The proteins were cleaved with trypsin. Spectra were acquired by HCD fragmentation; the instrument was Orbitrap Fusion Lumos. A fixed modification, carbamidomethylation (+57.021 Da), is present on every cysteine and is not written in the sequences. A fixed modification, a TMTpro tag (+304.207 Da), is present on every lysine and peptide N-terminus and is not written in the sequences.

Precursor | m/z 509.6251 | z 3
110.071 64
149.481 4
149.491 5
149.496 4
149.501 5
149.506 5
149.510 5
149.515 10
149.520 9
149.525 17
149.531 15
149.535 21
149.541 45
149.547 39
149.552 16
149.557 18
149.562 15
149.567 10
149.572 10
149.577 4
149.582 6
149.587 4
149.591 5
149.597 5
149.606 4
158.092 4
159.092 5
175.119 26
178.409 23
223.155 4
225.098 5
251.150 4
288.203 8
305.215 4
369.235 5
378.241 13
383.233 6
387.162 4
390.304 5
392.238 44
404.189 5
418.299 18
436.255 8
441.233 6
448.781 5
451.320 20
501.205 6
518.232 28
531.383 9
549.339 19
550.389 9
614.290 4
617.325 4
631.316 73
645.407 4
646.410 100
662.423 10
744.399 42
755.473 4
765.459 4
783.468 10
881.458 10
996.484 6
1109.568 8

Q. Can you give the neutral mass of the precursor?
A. M = (m/z − 1.00728) × 3 = 1525.853 Da.

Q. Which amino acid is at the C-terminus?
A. Arginine (R).

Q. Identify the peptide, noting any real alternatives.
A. ILDHLINNDR
Estimated confidence: 99%

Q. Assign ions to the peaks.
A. 175.119 is y1 | 404.189 is y3 | 518.232 is y4 | 631.316 is y5 | 744.399 is y6 | 881.458 is y7 | 441.233 is y7^2+ | 996.484 is y8 | 1109.568 is y9 | 418.299 is b1 | 531.383 is b2 | 646.410 is b3 | 783.468 is b4 | 392.238 is b4^2+ | 448.781 is b5^2+ | 158.092 is y1-NH3 | 387.162 is y3-NH3 | 501.205 is y4-NH3 | 614.290 is y5-NH3 | 765.459 is b4-H2O | 383.233 is b4-H2O^2+ | 390.304 is a1 | 755.473 is a4 | 223.155 is internal HL-CO | 251.150 is internal HL | 110.071 is H immonium | 305.215 is intact tag

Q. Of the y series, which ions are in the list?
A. y1, y3, y4, y5, y6, y7, y8 and y9.

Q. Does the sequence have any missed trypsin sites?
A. Zero missed sites.

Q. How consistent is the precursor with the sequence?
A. By calculation the m/z is 509.6252, which means an error of -0.2 ppm.